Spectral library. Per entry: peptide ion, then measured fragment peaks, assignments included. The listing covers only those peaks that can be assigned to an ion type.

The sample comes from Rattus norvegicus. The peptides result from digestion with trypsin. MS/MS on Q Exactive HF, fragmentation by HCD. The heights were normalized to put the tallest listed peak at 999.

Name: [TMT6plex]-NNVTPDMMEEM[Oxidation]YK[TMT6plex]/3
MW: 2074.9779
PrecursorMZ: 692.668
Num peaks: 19
102.056 73 imm(E)
104.053 344 imm(M)
136.076 105 imm(Y)
230.170 294 whole tag
344.129 84 int PDM
376.276 999 y_1
458.257 106 b_2
529.329 58 a_3
539.340 390 y_2
557.325 197 b_3
622.377 107 y_3-64
640.360 47 b_4-18
658.373 471 b_4
686.373 106 y_3
751.421 112 y_4-64
815.418 96 y_4
870.454 407 b_6
880.462 83 y_5-64
1132.530 47 b_8
Certainty: 99%

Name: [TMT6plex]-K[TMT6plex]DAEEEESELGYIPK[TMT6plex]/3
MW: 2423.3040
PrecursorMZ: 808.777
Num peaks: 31
136.076 51 imm(Y)
230.170 116 whole tag
237.170 39 y_2^2+
351.732 76 b_2^2+
376.275 102 y_1
451.776 42 b_4^2+
473.329 999 y_2
516.298 46 b_5^2+
580.815 61 b_6^2+
586.414 140 y_3
587.426 25 b_1
645.336 129 b_7^2+
679.854 31 b_8-18^2+
688.850 100 b_8^2+
702.460 28 b_2
744.368 82 b_9-18^2+
749.483 76 y_4
752.878 40 y_11-18^2+
753.374 406 b_9^2+
802.784 42 precursor-18^3+
806.499 263 y_5
829.429 21 b_11-18^2+
838.427 331 b_11^2+
910.969 21 b_12-18^2+
919.957 173 b_12^2+
976.498 81 b_13^2+
1031.578 16 b_5
1135.649 55 y_8
1289.684 23 b_7
1505.755 33 b_9
1675.863 17 b_11
Certainty: 99%

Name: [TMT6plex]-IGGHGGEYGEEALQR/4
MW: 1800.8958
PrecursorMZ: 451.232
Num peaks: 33
101.071 105 imm(Q)
102.056 703 imm(E)
110.072 414 imm(H)
112.088 91 imm(R-17)
136.076 409 imm(Y)
158.093 127 y_1-17
175.119 754 y_1
187.072 147 int GE
208.635 68 y_3^2+
230.170 298 whole tag
242.151 64 int LQ
286.151 223 y_2-17
297.682 143 b_4^2+
303.178 546 y_2
326.193 186 b_5^2+
343.256 68 b_1
350.136 60 int GEY
354.703 323 b_6^2+
399.238 54 y_3-17
410.220 50 b_7-18^2+
416.263 591 y_3
419.225 999 b_7^2+
457.301 113 b_3
487.304 580 y_4
491.752 50 b_8-18^2+
500.757 323 b_8^2+
529.267 515 b_9^2+
593.789 319 b_10^2+
598.334 177 y_5-18
616.344 311 y_5
651.384 69 b_5
658.315 153 b_11^2+
837.443 101 b_7
Certainty: 99%

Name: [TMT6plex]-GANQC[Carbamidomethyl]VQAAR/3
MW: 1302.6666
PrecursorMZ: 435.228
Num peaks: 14
101.071 351 imm(Q)
133.043 347 imm(C(cam))
158.093 130 y_1-17
175.119 683 y_1
230.170 999 whole tag
317.194 211 y_3
358.228 406 b_2
428.229 181 y_4-17
445.252 717 y_4
472.271 309 b_3
544.319 327 y_5
600.328 223 b_4
704.349 160 y_6
760.361 151 b_5
Certainty: 90%